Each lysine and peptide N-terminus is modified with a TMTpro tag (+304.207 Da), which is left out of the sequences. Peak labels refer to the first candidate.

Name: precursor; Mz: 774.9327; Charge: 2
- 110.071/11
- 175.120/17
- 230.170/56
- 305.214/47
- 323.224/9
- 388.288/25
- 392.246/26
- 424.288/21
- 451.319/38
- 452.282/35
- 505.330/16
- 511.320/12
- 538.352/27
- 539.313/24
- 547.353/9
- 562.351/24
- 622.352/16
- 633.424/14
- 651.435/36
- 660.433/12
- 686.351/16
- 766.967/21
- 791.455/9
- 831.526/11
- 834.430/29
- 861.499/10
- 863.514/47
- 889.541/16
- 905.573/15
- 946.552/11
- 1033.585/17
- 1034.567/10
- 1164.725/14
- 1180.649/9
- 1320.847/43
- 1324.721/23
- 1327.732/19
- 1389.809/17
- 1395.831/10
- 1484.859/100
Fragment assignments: 451.319 (y1) | 538.352 (y2) | 651.435 (y3) | 863.514 (y5) | 452.282 (b1) | 539.313 (b2) | 686.351 (b3) | 633.424 (y3-H2O) | 946.552 (y6-CH4SO) | 1033.585 (y7-CH4SO) | 622.352 (b3-CH4SO) | 834.430 (b5-CH4SO) | 424.288 (a1) | 511.320 (a2) | 305.214 (tag ion)
Leading candidate: FSM[Oxidation]PDLSK
Estimated probability: 0.99
Competing matches: n/a
Modified residues: oxidation on M3 | Chemical formula: C57[13C]14H115N11[15N]4O20S | Theoretical neutral mass: 1547.8515 Da | Mass error: -0.4 ppm | Explained intensity: 42% | Protein match: Prickle-like protein 2 (Prickle2, Q80Y24) | Location: 571-578 | Precursor neutral mass: 1547.851 Da | Residues whose order the peaks leave open: P4-D5

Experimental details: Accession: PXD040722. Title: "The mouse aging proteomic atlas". The analysed material came from Mus musculus. Sample conditions: strain: C57BL/6J; genotype: wild type; mixed in run: ages 6, 15, 24 and 30 months. Enzyme: trypsin. Acquired on Orbitrap Fusion Lumos.